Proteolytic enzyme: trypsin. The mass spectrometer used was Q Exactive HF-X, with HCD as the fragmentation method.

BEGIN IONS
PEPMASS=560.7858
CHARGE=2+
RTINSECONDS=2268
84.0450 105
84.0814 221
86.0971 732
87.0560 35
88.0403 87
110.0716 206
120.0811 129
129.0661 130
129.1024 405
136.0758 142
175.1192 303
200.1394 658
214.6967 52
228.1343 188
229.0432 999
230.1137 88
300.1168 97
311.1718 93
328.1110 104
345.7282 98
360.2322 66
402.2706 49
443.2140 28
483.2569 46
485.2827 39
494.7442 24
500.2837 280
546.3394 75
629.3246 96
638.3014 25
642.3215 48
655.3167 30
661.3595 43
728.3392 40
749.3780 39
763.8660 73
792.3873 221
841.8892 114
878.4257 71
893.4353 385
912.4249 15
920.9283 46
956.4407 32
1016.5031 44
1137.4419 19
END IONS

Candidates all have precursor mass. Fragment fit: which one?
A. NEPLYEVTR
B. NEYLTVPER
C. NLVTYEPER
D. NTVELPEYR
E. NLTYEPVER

Result: E, NLTYEPVER.

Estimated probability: 99%
Fragment assignments: 84.05 is E-H2O immonium, 86.10 is L/I immonium, 87.06 is a1, 136.08 is Y immonium, 175.12 is y1, 200.14 is a2, 228.13 is b2, 311.17 is b3-H2O, 483.26 is y4-NH3, 500.28 is y4, 629.32 is y5, 792.39 is y6, 893.44 is y7